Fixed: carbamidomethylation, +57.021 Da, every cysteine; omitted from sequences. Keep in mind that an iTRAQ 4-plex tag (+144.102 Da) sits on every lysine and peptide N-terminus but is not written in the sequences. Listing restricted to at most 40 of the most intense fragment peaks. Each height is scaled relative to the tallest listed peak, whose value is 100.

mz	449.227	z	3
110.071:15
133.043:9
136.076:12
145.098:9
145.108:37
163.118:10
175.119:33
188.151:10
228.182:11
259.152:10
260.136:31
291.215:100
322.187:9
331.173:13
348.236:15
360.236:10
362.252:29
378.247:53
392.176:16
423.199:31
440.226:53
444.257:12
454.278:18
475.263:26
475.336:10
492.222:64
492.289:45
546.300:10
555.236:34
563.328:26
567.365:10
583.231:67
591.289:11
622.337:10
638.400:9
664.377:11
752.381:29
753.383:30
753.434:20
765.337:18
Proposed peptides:
1) DYCVTANSK, 99%
PTMs: only the fixed ones
Formula: C51[13C]6H92N14[15N]2O19S
Monoisotopic mass: 1344.6587 Da
Bonds covered: 8 of 8
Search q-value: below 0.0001
Protein match: L-lactate dehydrogenase A chain (Ldha, P06151)
Organism: Mus musculus
Observed mass: 1344.659 Da
Order not fixed by the main ion series: none
Peak labels:
  133.043 immonium C(cam)
  136.076 immonium Y
  145.108 cleaved tag
  260.136 b1+
  291.215 y1+
  360.236 y2-H2O+
  378.247 y2+
  423.199 b2+
  475.263 y3-NH3+
  492.289 y3+
  546.300 y4-NH3+
  555.236 a3+
  563.328 y4+
  583.231 b3+
  664.377 y5+
  765.337 b5-H2O+

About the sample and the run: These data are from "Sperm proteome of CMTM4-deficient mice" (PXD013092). Taxonomy: Mus musculus. Cleaved with trypsin. MS instrument: Q Exactive.